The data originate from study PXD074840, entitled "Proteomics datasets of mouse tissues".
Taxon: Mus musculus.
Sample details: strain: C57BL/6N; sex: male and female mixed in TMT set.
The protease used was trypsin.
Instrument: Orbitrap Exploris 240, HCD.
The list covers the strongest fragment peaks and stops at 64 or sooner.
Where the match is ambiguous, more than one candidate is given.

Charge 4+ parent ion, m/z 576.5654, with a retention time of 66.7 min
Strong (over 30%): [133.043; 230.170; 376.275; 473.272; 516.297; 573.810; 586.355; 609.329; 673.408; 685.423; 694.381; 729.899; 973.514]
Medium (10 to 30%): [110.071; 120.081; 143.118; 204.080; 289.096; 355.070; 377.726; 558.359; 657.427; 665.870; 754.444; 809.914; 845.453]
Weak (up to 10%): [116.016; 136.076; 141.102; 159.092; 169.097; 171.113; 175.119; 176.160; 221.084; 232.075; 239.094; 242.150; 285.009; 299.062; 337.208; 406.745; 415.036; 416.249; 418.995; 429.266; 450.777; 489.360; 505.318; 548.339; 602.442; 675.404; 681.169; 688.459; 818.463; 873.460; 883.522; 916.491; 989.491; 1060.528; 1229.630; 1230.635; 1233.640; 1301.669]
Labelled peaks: 376.275 (y1) | 505.318 (y2) | 673.408 (y4) | 337.208 (y4^2) | 450.777 (y6^2) | 516.297 (y7^2) | 573.810 (y8^2) | 609.329 (y9^2) | 665.870 (y10^2) | 694.381 (y11^2) | 729.899 (y12^2) | 809.914 (y13^2) | 416.249 (b1) | 473.272 (b2) | 586.355 (b3) | 685.423 (b4) | 845.453 (b5) | 916.491 (b6) | 973.514 (b7) | 406.745 (y5-NH3^2) | 883.522 (y6-NH3) | 558.359 (a3) | 657.427 (a4) | 141.102 (int PA-CO) | 143.118 (int GL-CO) | 169.097 (int PA) | 171.113 (int GL) | 204.080 (int C[Carbamidomethyl]A-CO) | 232.075 (int C[Carbamidomethyl]A) | 242.150 (int AGL) | 289.096 (int C[Carbamidomethyl]AG) | 133.043 (C(cam) immonium) | 159.092 (W immonium) | 230.170 (cleaved tag)
Suggested sequence: [TMT6plex]-WGLVC[Carbamidomethyl]AGLADMARPAEK[TMT6plex]
P(correct): 99%
Modified residues: a TMT 6/10/11-plex tag on the N-terminus, carbamidomethylation on C5 and a TMT 6/10/11-plex tag on K17
Matched intensity: 79%
Bond coverage: 14 of 16
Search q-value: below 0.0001
From protein: Mitochondrial pyruvate carrier 2 (Mpc2, Q9D023)
Position in protein: 50-66
Residues whose order the peaks leave open: A12-R13, P14-A15